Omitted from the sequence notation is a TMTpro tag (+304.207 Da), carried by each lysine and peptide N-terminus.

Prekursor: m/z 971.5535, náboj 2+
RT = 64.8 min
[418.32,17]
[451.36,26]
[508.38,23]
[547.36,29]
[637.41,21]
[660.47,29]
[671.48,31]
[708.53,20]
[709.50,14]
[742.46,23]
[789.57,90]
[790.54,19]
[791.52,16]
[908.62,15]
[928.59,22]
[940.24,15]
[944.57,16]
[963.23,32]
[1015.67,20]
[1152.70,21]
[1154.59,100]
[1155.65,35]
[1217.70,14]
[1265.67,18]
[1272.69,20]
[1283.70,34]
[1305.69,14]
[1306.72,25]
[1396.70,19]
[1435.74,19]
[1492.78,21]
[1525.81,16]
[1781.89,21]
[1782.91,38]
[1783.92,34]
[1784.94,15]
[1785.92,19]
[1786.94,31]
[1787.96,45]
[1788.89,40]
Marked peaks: y1 at 451.36, y2 at 637.41, b5-H2O at 660.47, y3 at 708.53, y4-H2O at 789.57, y4-H2O isotope at 790.54, y5 at 908.62, b11 at 1305.69
Proposed peptide: GSGTALGWTVAWK (0.99)
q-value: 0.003; From protein: Streptavidin (P22629); Location: 92-104; Protein's organism: Streptomyces avidinii; Specificity: one end was not made by the enzyme; Order not shown by the fragments: G1-W8, T9-V10

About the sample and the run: The sample was obtained from Homo sapiens. Sample details: strain: HEK293T; material: cultured cells; extract: AHA-labelled newly synthesized proteins, streptavidin enrichment. The protease here was trypsin. Fragmentation by CID; spectra measured on Orbitrap Fusion Lumos. MS2 resolution: low (0.5 m/z tolerance).